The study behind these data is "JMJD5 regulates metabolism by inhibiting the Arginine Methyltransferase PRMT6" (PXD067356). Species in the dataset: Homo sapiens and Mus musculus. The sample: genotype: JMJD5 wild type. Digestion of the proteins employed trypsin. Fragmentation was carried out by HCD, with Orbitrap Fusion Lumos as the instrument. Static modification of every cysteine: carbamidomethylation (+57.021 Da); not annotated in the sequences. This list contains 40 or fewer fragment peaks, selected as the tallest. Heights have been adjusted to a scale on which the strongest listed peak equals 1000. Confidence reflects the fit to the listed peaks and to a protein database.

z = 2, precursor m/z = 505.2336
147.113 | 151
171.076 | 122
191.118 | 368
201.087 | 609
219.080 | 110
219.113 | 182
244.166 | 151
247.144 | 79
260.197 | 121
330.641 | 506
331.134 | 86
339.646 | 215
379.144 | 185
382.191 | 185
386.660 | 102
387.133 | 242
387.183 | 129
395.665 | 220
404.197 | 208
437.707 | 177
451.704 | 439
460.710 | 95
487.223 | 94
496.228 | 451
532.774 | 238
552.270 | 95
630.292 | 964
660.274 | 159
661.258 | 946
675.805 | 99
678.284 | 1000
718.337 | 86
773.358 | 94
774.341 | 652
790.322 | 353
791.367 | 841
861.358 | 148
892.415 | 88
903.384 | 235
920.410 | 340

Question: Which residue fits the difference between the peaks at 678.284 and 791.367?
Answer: It works out to 113.083, which fits leucine or isoleucine (L/I) (residue mass 113.084).

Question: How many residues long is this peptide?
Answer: Residue count: 8.

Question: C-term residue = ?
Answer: Alanine (A)

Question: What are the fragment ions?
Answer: {"718.337": "y6", "678.284": "b5", "339.646": "b5^2", "791.367": "b6", "920.410": "b7", "460.710": "b7^2", "201.087": "y2-18", "660.274": "b5-18", "661.258": "b5-17", "330.641": "b5-18^2", "331.134": "b5-17^2", "773.358": "b6-18", "774.341": "b6-17", "387.183": "b6-18^2", "903.384": "b7-17", "451.704": "b7-18^2", "892.415": "a7", "496.228": "p-18^2"}

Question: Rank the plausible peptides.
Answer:
1. QYRDDLEA - 99%

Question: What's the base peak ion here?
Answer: m/z 678.284 is b5: the first 5 residues (QYRDD), charge 1+.

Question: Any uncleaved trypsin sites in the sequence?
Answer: Total missed: 1 (after R3).

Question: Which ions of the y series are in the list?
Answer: y6.

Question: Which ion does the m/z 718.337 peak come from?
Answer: mz=718.337; ion=y6; description=the last 6 residues (RDDLEA), charge 1+